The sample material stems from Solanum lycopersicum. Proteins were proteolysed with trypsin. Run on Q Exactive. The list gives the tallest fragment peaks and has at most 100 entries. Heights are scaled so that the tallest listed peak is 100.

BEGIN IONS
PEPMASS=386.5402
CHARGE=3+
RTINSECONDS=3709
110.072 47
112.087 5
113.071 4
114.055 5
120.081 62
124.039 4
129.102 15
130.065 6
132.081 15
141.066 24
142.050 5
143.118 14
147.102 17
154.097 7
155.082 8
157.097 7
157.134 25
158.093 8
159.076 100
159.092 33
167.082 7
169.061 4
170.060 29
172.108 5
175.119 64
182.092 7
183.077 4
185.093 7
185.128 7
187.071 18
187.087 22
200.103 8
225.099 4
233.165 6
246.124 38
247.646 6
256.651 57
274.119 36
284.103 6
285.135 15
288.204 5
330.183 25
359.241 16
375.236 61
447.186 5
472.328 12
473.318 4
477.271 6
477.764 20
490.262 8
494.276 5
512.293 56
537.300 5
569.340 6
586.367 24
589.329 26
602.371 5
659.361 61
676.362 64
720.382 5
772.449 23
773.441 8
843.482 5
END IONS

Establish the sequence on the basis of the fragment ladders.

Precursor m/z = 386.5402, charge = 3+, neutral mass = 1156.599 Da.

y ions in order from the C-terminus, measured from water plus a proton (19.018):
y1 175.119: +156.101 = R
y2 288.204: +113.085 = L/I
y3 375.236: +87.032 = S
y4 512.293: +137.057 = H
y5 659.361: +147.068 = F
y6 772.449: +113.088 = L/I
y7 843.482: +71.033 = A
Last y -> MH+ (whole peptide): 314.12 = a gap that may be Q + W (this step gives no order)

Result: [314.12 Da]ALFHSLR, incomplete where a mass is shown. L = Leu or Ile.

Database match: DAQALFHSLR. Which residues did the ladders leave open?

DAQ accounts for the 314.12 gap (calc. 314.123).
Whole peptide: calculated 1156.599 Da, measured 1156.599.

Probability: 99%
Annotation: 175.119 y1 +R, 288.204 y2 +L, 375.236 y3 +S, 512.293 y4 +H, 256.651 y4++, 659.361 y5 +F, 330.183 y5++, 772.449 y6 +L, 843.482 y7 +A, 187.071 b2 +DA, 158.093 y1-NH3, 247.646 y4-H2O++, 477.271 y8-H2O++, 477.764 y8-NH3++, 169.061 b2-H2O, 159.076 a2, 157.134 AL-CO internal, 172.108 AQ-CO internal, 185.128 AL internal, 200.103 AQ internal, 225.099 HS internal, 285.135 FH internal, 110.072 immonium H, 112.087 immonium R-NH3, 120.081 immonium F